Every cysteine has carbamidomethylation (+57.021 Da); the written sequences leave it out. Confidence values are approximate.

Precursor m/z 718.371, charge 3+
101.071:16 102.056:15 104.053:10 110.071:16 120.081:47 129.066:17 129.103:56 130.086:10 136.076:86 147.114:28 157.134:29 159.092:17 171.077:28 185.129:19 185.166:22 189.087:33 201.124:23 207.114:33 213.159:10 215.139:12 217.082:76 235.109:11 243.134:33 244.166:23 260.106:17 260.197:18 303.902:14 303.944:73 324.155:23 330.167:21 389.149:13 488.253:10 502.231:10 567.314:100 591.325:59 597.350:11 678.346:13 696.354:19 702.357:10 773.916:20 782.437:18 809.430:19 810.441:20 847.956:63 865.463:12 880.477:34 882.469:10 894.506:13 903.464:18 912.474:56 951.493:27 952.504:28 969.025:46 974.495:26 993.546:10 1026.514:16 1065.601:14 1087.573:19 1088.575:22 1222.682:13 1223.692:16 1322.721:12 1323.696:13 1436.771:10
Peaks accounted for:
- Q immonium, 101.071
- E immonium, 102.056
- M immonium, 104.053
- y1-H2O, 129.103
- y1-NH3, 130.086
- Y immonium, 136.076
- y1, 147.114
- a2, 189.087
- b2, 217.082
- y2, 260.197
- b3, 330.167
- int(EMQ), 389.149
- int(LEMQ), 502.231
- y10++, 597.350
- y13-NH3++, 773.916
- y13++, 782.437
- y14++, 847.956
- y7, 865.463
- y15-H2O++, 903.464
- y15++, 912.474
- y16++, 969.025
- y8, 993.546
- y11, 1322.721
Top candidate: TDLEMQIESLKEELAYLK (confidence 0.99)
Modifications: none
Molecular formula: C95H157N21O33S
Theoretical neutral mass: 2152.0973 Da
Bond coverage: 10 of 17
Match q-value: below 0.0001
Source protein: Keratin, type I cytoskeletal 19 (Krt19, P19001)
Location: 201-218
Organism: Mus musculus
Precursor neutral mass: 2152.091 Da
Apparently also in the isolation window: GLKNVFDEAILAALEPPEPK, 3+, precursor 717.73. Ions: y2 244.166, y5 567.314, y6 696.354, y8 880.477, b9 974.495, b10 1087.573

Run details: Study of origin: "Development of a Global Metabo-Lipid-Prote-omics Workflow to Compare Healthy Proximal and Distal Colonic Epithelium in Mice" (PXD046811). The biological source of the sample is Mus musculus. The protein sample was treated with trypsin for digestion. Fragment spectra were generated by HCD and measured on Q Exactive HF-X.